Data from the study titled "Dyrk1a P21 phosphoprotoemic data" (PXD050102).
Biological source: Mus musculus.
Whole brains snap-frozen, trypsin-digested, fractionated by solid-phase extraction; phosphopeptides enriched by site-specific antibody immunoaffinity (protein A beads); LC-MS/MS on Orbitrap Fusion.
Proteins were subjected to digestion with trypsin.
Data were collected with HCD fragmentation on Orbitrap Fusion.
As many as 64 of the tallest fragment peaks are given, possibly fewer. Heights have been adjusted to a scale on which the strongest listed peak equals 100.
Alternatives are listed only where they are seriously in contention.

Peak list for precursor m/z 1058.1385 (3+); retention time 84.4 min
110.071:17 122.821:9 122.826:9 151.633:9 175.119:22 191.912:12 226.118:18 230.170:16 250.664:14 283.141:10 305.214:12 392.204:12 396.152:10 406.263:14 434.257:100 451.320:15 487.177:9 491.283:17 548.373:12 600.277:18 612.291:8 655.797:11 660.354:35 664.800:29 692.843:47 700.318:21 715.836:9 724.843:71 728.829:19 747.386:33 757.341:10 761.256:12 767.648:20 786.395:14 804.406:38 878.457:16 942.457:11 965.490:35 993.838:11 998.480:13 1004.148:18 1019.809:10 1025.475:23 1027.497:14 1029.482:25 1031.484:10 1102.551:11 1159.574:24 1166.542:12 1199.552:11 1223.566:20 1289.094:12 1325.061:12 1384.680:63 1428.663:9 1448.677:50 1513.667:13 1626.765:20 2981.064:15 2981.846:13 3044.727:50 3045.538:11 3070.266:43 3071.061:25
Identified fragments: 110.071 imm(H) | 175.119 y1 | 226.118 internal-PQ | 283.141 internal-PQG | 305.214 intact tag | 406.263 a1 | 434.257 b1 | 612.291 y11^2+ | 660.354 b3 | 692.843 y13-CH4SO^2+ | 715.836 y13-H2O^2+ | 724.843 y13^2+ | 747.386 b4 | 786.395 b5-H2O | 804.406 b5 | 878.457 y8-CH4SO | 942.457 y8 | 965.490 y9-CH4SO | 1025.475 prec-H3PO4^3+ | 1027.497 b8-H3PO4 | 1029.482 y9 | 1102.551 y10-CH4SO | 1159.574 y11-CH4SO | 1166.542 y10 | 1199.552 b10-H3PO4 | 1223.566 y11 | 1325.061 b24^2+ | 1384.680 y13-CH4SO | 1448.677 y13 | 1513.667 b14-H3PO4 | 1626.765 b15-H3PO4
Possible identities:
* [TMTpro]-EPESGPGS[Phospho]GDEAGGLPQGHSGTLM[Oxidation]MAFR (low, 55%)
* [TMTpro]-EPESGPGS[Phospho]GDEAGGLPQGHSGTLMM[Oxidation]AFR (low, 45%)
The site of the modification is ambiguous.
Protein: IQ motif and SEC7 domain-containing protein 3 (Iqsec3, Q3TES0)
Position in protein: 454-481
Protein's organism: Mus musculus